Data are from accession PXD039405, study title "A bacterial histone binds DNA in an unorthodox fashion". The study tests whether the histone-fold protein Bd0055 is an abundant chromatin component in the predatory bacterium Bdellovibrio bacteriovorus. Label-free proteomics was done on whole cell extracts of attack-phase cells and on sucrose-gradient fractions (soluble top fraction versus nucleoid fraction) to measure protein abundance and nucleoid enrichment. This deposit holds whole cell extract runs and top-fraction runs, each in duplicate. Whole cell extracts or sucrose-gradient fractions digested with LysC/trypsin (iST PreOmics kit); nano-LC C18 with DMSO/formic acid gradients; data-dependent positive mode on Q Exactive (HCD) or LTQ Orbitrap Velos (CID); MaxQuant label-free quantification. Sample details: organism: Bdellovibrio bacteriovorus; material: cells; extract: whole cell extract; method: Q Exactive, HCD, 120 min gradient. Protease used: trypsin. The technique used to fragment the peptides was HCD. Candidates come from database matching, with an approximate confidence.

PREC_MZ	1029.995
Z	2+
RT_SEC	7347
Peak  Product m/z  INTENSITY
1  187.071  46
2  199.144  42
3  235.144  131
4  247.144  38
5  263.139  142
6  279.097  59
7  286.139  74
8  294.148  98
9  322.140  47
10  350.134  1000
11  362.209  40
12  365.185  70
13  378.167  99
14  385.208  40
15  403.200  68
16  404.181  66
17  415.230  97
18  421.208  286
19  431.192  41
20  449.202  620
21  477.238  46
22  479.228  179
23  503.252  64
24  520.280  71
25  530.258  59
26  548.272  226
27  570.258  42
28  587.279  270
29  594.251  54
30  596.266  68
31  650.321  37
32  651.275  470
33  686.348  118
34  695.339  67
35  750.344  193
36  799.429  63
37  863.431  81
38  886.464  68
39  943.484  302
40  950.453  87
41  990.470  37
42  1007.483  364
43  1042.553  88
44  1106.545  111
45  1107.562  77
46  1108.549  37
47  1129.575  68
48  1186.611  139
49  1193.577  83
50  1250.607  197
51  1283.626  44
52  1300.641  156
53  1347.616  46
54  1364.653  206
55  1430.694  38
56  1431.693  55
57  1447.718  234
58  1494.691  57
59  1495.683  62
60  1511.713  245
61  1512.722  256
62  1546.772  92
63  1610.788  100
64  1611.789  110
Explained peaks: y2 at 294.148, y3 at 365.185, y4 at 479.228, y5 at 594.251, y6 at 651.275, y7 at 750.344, y8 at 863.431, y9 at 950.453, y10 at 1007.483, y11 at 1106.545, y12 at 1193.577, y13 at 1250.607, y14 at 1364.653, y15 at 1511.713, y16 at 1610.788, b2 at 187.071, b3 at 350.134, b4 at 449.202, b5 at 548.272, b6 at 695.339, y4-CH4SO at 415.230, y6-CH4SO at 587.279, y7-CH4SO at 686.348, y8-CH4SO at 799.429, y9-CH4SO at 886.464, y10-CH4SO at 943.484, y11-CH4SO at 1042.553, y12-CH4SO at 1129.575, y13-CH4SO at 1186.611, y14-CH4SO at 1300.641, y14-NH3 at 1347.616, y15-NH3 at 1494.691, b4-H2O at 431.192, b5-H2O at 530.258, b15-H2O at 1447.718, a3 at 322.140, a4 at 421.208, internal-VV at 199.144, internal-YV-CO at 235.144, internal-VF at 247.144, internal-YV at 263.139, internal-DY at 279.097, internal-YVV at 362.209, internal-DYV at 378.167, internal-LVGD at 385.208, y15-NH3 iso1 at 1495.683, y15 iso1 at 1512.722, y16 iso1 at 1611.789
Putative peptide: ADYVVFNGSVGSLVGDNAM(ox)K (99%)
Formula: C89H139N23O31S; Explained intensity: 89%; Bonds covered: 17 of 19; Source protein: Copper-containing nitrite reductase (B9G79_06270, A0A1Z3N6X4); Neutral mass: 2057.975 Da